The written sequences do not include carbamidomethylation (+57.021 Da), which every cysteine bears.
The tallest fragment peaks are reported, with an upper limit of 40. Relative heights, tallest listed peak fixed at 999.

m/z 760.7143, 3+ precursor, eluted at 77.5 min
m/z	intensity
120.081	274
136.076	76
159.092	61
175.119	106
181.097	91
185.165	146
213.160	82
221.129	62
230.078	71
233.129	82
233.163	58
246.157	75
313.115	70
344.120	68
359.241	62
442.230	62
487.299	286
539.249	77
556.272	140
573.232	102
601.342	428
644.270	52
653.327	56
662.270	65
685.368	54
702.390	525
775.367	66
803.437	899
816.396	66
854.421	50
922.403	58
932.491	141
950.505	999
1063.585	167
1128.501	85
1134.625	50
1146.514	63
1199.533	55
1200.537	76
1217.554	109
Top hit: IVNDNPYGN(+0.98)GTAIFTTNGAIAR - high
Molecular formula: C99H154N28O34
Error: +1.2 ppm
Cleavages seen: 15 of 21
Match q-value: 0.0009
From protein: Methylmalonate-semialdehyde/malonate-semialdehyde dehydrogenase [acylating], mitochondrial (Aldh6a1, Q02253)
Location: 437-458
Organism: Rattus norvegicus
Precursor neutral mass: 2279.121 Da
Stretches of unproven order: I1-V2, N3-D4, G8-T11, G18-A19
Peak labels: 120.081 imm. F, 136.076 imm. Y, 175.119 y1, 185.165 a2, 213.160 b2, 230.078 internal ND, 246.157 y2, 344.120 internal NDN, 359.241 y3, 442.230 b4, 487.299 y5, 539.249 b5-17, 556.272 b5, 601.342 y6, 653.327 b6, 685.368 y7-17, 702.390 y7, 803.437 y8, 816.396 b7, 854.421 y17-17(2+), 932.491 y9-18, 950.505 y9, 1063.585 y10, 1128.501 b11-18, 1134.625 y11, 1146.514 b11, 1199.533 b12-18, 1200.537 b12-18 iso1, 1217.554 b12

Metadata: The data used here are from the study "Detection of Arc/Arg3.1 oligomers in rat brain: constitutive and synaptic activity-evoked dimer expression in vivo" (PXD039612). The sample under study is from Rattus norvegicus. Proteins were proteolysed with trypsin. The fragmentation method was HCD, and the measurements were made on Orbitrap Exploris 480.